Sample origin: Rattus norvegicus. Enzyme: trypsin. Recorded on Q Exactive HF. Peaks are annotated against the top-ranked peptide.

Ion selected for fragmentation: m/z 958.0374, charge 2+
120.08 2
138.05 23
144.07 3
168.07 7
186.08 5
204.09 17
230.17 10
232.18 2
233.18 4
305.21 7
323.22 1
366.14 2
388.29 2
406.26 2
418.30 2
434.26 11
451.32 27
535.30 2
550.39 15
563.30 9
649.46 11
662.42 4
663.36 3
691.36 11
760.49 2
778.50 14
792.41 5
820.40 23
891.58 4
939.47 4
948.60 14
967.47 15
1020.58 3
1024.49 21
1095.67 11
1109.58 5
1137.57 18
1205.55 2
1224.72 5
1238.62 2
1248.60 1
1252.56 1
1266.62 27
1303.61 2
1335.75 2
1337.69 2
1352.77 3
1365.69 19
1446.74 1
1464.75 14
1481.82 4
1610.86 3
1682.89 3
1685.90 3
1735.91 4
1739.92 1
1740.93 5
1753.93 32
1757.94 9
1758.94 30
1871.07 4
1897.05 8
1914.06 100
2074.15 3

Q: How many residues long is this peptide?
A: Length: 11 residues.

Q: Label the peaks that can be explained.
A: y(1) at 451.32; y(2) at 550.39; y(3) at 649.46; y(4) at 778.50; y(5) at 891.58; y(6) at 948.60; y(7) at 1095.67; y(8) at 1224.72; y(9) at 1352.77; y(10) at 1481.82; b(1) at 434.26; b(2) at 563.30; b(3) at 691.36; b(4) at 820.40; b(5) at 967.47; b(6) at 1024.49; b(7) at 1137.57; b(8) at 1266.62; b(9) at 1365.69; b(10) at 1464.75; y(4)-H2O at 760.49; y(9)-NH3 at 1335.75; b(8)-H2O at 1248.60; b(10)-H2O at 1446.74; a(1) at 406.26; a(2) at 535.30; a(3) at 663.36; a(4) at 792.41; a(5) at 939.47; a(7) at 1109.58; a(8) at 1238.62; a(9) at 1337.69; imm(F) at 120.08; tag ion at 305.21

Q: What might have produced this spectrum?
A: (tmtpro)-EEQEFGIEVVK(tmtpro) [secure]

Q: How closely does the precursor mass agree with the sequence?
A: Against the calculated m/z of 958.0370, the error is +0.4 ppm.

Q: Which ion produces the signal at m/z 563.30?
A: The ion b(2) gives the peak at m/z 563.30; it corresponds to the first 2 residues (EE), charge 1+.